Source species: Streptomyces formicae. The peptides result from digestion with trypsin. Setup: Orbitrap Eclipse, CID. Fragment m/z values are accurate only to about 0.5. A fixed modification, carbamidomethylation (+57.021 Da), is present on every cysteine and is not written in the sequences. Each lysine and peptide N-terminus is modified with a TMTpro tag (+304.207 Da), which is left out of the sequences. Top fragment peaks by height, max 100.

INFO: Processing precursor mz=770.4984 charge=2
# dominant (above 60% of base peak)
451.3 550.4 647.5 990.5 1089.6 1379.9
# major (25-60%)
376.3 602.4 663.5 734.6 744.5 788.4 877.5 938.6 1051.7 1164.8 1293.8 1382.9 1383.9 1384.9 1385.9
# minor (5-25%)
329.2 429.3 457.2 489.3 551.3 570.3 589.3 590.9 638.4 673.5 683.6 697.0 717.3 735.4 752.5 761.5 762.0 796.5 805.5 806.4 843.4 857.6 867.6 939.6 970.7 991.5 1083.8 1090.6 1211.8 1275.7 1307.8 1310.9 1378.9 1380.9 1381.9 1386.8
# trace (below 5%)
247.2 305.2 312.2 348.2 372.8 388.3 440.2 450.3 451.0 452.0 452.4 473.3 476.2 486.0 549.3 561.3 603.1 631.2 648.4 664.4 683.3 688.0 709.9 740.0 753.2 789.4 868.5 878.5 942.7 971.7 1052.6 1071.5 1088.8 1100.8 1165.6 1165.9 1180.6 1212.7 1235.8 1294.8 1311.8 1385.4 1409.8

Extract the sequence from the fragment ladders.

The precursor appears at m/z 770.4984 with charge 2+; its neutral mass is 1538.982 Da.

y series | from C-terminus | start H2O + H+ (19.018):
y? 329.2: +310.2 = a gap, perhaps F + Y, or M(+15.99) + Y
y? 457.2: +128.0 = Q
y? 570.3: +113.1 = L/I
y? 796.5: +226.2 = a gap, perhaps E + P, or L/I + L/I
y? 867.6: +71.1 = A
y? 938.6: +71.0 = A
y? 1051.7: +113.1 = L/I
y? 1164.8: +113.1 = L/I
Delta mass, final y ion to intact peptide (MH+): 375.2 = A with the terminal +304.21

b series, reading in from the N-terminus, initial value a proton (1.007):
b1 376.3: +375.3 = A with the terminal +304.21
b2 489.3: +113.0 = L/I
b3 602.4: +113.1 = L/I
b4 673.5: +71.1 = A
b5 744.5: +71.0 = A
b6 857.6: +113.1 = L/I
b7 970.7: +113.1 = L/I
b8 1083.8: +113.1 = L/I
b9 1211.8: +128.0 = Q
Gap between the last b ion and the whole peptide (MH+, less water): 310.2 = a gap, perhaps F + Y, or M(+15.99) + Y

Reading, N- to C-terminus: ALLAALLLQ{310.2} (unresolved stretches are given as masses). L = Leu or Ile.

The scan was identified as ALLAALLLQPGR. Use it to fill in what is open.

The gap of 310.2 is PGR, calculated 310.175.
Whole peptide: calculated 1538.983 Da, measured 1538.982.

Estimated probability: 99%
Labelled peaks: {"y3-NH3": 312.2, "y3": 329.2, "a1": 348.2, "b1": 376.3, "y4-NH3": 440.2, "y4": 457.2, "b2": 489.3, "y5": 570.3, "b3": 602.4, "b4": 673.5, "b5": 744.5, "prec-H2O++": 761.5, "y7": 796.5, "b6": 857.6, "y8": 867.6, "y8 M+1": 868.5, "y9": 938.6, "y9 M+1": 939.6, "a7": 942.7, "b7": 970.7, "b7 M+1": 971.7, "y10": 1051.7, "y10 M+1": 1052.6, "b8": 1083.8, "y11": 1164.8, "y11 M+1": 1165.6, "b9": 1211.8, "b9 M+1": 1212.7}